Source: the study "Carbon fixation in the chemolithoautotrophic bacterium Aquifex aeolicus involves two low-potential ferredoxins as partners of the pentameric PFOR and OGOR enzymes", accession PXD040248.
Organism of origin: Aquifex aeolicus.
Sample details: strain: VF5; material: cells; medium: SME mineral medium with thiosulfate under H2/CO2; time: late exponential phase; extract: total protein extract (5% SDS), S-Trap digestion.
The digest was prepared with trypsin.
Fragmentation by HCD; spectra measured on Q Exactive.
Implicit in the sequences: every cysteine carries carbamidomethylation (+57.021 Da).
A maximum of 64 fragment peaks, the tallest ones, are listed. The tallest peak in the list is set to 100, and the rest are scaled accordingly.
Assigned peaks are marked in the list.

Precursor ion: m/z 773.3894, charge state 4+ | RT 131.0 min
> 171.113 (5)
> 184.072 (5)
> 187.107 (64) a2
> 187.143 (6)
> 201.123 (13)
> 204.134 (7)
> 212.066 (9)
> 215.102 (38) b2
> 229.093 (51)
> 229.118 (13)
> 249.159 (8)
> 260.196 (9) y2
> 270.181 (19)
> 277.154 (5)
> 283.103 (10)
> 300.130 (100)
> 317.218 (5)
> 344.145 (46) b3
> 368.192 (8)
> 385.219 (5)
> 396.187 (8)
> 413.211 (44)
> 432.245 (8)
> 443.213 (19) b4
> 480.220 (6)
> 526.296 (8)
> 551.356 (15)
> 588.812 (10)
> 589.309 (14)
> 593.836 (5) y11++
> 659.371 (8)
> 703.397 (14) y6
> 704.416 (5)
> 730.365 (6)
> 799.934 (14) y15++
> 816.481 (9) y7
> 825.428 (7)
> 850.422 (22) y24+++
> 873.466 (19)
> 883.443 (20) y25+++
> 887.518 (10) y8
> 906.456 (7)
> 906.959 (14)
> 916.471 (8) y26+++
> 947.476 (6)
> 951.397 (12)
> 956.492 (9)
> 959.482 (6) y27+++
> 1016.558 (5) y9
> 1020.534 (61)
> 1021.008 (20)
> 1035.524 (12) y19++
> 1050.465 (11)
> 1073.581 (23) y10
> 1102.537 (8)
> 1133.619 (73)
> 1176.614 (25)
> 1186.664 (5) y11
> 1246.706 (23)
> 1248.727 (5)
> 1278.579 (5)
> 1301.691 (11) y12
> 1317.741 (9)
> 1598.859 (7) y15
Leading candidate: DVEVVGGVEHPDCVPSIDLGEALGKEELK (confidence 0.99)
Modifications: only the fixed ones | Calculated monoisotopic mass: 3089.5227 Da | Precursor error: +1.9 ppm | Intensity explained: 33% | Protein match: 4-hydroxy-tetrahydrodipicolinate reductase (dapB, O67061) | Observed mass: 3089.528 Da | Residues the ladder does not order: D1-V2, G6-H10, P11-V14, P15-I17, G24-E27, L28-K29